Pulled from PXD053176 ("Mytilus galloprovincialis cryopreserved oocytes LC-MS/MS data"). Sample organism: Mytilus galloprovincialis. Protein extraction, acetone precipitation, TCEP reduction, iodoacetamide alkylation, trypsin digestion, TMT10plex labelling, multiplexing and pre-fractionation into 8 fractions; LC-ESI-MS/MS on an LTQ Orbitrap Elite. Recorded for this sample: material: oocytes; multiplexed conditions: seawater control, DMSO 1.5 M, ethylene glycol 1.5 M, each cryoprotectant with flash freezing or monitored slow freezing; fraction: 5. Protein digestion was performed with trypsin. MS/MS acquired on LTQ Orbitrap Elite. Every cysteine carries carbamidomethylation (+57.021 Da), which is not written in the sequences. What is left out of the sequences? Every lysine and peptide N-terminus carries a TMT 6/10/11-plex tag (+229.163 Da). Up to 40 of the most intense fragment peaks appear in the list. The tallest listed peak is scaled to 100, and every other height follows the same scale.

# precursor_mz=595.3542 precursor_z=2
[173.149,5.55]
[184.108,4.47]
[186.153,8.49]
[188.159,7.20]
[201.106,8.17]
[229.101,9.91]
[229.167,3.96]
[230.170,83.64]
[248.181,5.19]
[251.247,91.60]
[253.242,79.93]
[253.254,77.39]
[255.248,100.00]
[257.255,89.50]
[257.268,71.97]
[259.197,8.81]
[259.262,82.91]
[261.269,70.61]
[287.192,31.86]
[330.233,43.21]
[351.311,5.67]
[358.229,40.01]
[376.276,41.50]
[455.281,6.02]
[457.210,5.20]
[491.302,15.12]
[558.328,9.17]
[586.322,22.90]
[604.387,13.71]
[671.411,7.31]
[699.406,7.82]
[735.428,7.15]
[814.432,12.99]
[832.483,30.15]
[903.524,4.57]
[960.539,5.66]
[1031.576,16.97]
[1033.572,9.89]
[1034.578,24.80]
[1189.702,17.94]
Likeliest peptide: GAPMIDK (very strong, 99%)
Formula: C47[13C]8H94N10[15N]2O14S; Calculated monoisotopic mass: 1188.6942 Da; Explained intensity: 34%; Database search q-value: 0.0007; Source protein: Ig-like domain-containing protein (MGAL_10B063123, A0A8B6C7W9); Protein positions: 218-224; Species: Mytilus galloprovincialis; Precursor neutral mass: 1188.694 Da; Order not fixed by the main ion series: none
Ion assignments:
tag ion 230.170
a1 259.197
b1 287.192
a2 330.233
b2 358.229
y1 376.276
b3 455.281
PMID internal 457.210
y2 491.302
a4 558.328
b4 586.322
y3 604.387
a5 671.411
b5 699.406
y4 735.428
b6 814.432
y5 832.483
y6 903.524
prec 1189.702